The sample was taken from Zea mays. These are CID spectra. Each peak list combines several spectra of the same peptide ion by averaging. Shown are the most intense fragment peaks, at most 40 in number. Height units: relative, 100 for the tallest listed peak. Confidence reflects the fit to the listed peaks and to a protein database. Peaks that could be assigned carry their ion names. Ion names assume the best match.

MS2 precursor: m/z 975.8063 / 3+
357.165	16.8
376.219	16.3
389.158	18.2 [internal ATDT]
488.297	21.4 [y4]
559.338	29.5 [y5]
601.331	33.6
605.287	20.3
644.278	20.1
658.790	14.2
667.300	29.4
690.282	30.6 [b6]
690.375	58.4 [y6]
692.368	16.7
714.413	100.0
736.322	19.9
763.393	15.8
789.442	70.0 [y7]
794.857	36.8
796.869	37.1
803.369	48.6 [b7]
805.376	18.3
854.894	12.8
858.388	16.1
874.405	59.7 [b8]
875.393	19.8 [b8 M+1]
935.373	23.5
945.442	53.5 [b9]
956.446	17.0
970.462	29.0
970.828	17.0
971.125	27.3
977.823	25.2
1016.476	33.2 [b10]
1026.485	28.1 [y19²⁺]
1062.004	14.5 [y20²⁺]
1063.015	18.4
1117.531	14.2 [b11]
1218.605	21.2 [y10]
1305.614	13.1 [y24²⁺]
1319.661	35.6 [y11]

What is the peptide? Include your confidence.
ALMQDMIAAATDTSSVTNEWVMAEVIK [99%]

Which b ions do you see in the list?
b6, b7, b8, b9, b10 and b11.